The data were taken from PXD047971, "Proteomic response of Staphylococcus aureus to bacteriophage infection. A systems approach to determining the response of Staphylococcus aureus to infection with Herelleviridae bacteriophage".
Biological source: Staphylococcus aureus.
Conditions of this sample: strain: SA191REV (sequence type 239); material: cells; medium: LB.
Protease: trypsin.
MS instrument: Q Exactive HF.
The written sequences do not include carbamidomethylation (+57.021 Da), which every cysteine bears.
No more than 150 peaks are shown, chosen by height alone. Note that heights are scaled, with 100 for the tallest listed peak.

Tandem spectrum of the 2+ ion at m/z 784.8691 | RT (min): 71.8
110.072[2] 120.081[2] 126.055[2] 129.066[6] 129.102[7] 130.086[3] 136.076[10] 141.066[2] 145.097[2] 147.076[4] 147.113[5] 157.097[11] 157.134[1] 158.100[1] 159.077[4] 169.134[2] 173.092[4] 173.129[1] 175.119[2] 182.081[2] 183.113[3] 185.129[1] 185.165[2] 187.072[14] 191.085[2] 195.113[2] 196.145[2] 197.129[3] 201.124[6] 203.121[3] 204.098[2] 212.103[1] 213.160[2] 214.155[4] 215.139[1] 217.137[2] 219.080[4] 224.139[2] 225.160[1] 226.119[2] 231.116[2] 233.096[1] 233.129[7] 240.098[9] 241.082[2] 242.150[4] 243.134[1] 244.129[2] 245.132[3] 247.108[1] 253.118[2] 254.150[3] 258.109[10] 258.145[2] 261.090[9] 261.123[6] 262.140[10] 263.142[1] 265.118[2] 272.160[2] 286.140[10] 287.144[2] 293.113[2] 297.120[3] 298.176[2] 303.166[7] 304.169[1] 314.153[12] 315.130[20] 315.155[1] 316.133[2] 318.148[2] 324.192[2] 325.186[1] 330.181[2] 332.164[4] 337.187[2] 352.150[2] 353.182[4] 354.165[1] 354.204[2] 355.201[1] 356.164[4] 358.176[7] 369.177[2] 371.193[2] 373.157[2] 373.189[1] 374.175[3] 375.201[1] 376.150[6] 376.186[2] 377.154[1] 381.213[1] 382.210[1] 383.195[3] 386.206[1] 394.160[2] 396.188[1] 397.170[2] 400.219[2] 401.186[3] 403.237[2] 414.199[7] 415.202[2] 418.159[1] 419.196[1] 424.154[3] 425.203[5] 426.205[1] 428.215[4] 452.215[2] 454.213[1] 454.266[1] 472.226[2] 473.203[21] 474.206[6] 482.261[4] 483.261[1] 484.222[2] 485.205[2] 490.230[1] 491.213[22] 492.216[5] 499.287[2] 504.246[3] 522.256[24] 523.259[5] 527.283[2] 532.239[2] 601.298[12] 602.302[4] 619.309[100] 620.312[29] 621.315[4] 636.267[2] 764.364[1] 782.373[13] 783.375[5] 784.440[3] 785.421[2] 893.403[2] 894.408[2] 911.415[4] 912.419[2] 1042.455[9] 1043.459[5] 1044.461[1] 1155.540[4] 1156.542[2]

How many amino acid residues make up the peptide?
13 amino acid residues.

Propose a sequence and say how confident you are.
VGEQLMEYPPYDK
How sure: almost certain, 99%

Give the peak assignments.
* 129.102 = a2
* 130.086 = y1-NH3
* 136.076 = immonium Y
* 147.113 = y1
* 157.097 = b2
* 158.100 = b2 M+1
* 159.077 = int. GE-CO
* 187.072 = int. GE
* 195.113 = int. PP
* 214.155 = int. QL-CO
* 217.137 = int. LM-CO
* 233.096 = int. ME-CO
* 233.129 = int. YP-CO
* 240.098 = int. EQ-H2O
* 242.150 = int. QL
* 244.129 = y2-H2O
* 245.132 = int. LM
* 258.109 = int. EQ
* 258.145 = a3
* 261.090 = int. ME
* 261.123 = int. YP
* 262.140 = y2
* 263.142 = y2 M+1
* 265.118 = int. EY-CO
* 286.140 = b3
* 287.144 = b3 M+1
* 293.113 = int. EY
* 297.120 = int. GEQ-H2O
* 315.130 = int. GEQ
* 316.133 = int. GEQ M+1
* 353.182 = int. EQL-H2O
* 356.164 = int. LME-H2O
* 358.176 = int. YPP
* 371.193 = int. EQL
* 373.189 = int. QLM
* 374.175 = int. LME
* 376.150 = int. PYD
* 377.154 = int. PYD M+1
* 386.206 = a4
* 396.188 = b4-H2O
* 397.170 = b4-NH3
* 414.199 = b4
* 415.202 = b4 M+1
* 424.154 = int. MEY
* 425.203 = y3
* 426.205 = y3 M+1
* 428.215 = int. GEQL
* 473.203 = int. PPYD
* 474.206 = int. PPYD M+1
* 499.287 = a5
* 504.246 = y4-H2O
* 522.256 = y4
* 523.259 = y4 M+1
* 527.283 = b5
* 601.298 = y5-H2O
* 602.302 = y5-H2O M+1
* 619.309 = y5
* 620.312 = y5 M+1
* 621.315 = y5 M+2
* 764.364 = y6-H2O
* 782.373 = y6
* 783.375 = y6 M+1
* 893.403 = y7-H2O
* 894.408 = y7-H2O M+1
* 911.415 = y7
* 912.419 = y7 M+1
* 1042.455 = y8
* 1043.459 = y8 M+1
* 1044.461 = y8 M+2
* 1155.540 = y9
* 1156.542 = y9 M+1